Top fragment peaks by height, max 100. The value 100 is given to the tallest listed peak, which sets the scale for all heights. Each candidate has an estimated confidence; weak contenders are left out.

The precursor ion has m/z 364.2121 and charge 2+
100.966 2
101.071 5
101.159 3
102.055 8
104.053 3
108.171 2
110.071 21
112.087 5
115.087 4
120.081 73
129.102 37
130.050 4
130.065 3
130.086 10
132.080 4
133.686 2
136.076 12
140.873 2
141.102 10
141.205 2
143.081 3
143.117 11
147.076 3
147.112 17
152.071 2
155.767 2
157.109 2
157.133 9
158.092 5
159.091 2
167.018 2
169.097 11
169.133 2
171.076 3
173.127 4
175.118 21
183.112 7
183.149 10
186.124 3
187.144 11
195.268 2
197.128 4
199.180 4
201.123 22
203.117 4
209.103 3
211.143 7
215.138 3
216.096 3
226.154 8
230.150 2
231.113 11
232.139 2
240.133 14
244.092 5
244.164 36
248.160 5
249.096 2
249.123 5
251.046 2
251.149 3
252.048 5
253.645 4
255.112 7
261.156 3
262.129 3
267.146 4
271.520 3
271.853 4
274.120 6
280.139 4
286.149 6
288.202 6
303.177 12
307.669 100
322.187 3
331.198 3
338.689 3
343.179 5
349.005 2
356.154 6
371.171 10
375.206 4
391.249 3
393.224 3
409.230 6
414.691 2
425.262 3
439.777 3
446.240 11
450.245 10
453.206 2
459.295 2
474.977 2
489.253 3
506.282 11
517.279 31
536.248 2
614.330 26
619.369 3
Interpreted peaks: 307.67 [y6++]; 129.10 [y1-H2O]; 244.16 [y2]; 517.28 [y5]; 614.33 [y6]; 147.11 [y1]; 240.13 [internal-PAA]; 446.24 [y4]; 183.15 [a2]; 130.09 [y1-NH3]; 371.17 [internal-PAAM]; 226.15 [y2-H2O]; 211.14 [b2]; 274.12 [internal-AAM]; 375.21 [y3]; 104.05 [immonium M]
Rank 1: LPAAMPK (secure)
Modifications: none
Precursor mass error: -0.3 ppm
Explained intensity: 41%
Protein's organism: Marchantia polymorpha
Precursor neutral mass: 726.410 Da

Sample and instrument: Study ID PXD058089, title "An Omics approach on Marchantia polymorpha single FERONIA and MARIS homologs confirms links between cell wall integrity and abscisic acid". The origin of the sample is Marchantia polymorpha. Sample details: run type: fraction series; material: thallus with rhizoids; pooled conditions: Tak-1, Tak-2, Mpfer-1, Mpmri-1; extract: strong cation exchange fractionation; fraction: SCX fraction 8. Cleavage enzyme: trypsin. The mass spectrometer used was Q Exactive Plus, with HCD as the fragmentation method.